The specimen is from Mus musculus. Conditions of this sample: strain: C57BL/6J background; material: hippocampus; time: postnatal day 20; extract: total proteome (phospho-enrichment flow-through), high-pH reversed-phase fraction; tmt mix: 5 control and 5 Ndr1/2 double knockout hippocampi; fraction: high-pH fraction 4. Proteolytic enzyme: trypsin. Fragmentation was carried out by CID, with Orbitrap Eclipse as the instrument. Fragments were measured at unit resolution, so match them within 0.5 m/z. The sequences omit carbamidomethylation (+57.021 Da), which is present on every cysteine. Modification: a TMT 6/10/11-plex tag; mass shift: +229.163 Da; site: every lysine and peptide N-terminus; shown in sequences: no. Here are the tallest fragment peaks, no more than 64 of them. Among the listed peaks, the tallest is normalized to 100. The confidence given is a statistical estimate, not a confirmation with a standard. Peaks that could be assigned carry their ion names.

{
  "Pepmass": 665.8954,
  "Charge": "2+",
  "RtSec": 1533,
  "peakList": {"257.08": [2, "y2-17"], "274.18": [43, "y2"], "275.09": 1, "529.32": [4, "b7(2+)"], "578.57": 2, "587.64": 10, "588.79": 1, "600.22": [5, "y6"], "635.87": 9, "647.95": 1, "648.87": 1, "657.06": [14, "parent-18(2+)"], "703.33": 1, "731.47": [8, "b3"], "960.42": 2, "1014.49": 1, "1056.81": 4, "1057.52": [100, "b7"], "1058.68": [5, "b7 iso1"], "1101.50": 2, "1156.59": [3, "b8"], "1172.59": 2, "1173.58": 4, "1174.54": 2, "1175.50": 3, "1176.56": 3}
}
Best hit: SGKPGGDVR
Confidence: 0.99
PTMs: only the fixed ones
Theoretical neutral mass: 1329.7770 Da
Precursor error: -0.6 ppm
Share of listed intensity explained: 79%
From protein: Succinyl-CoA:3-ketoacid coenzyme A transferase 1, mitochondrial (Oxct1, Q9D0K2)
Stretches of unproven order: S1-K3, P4-D7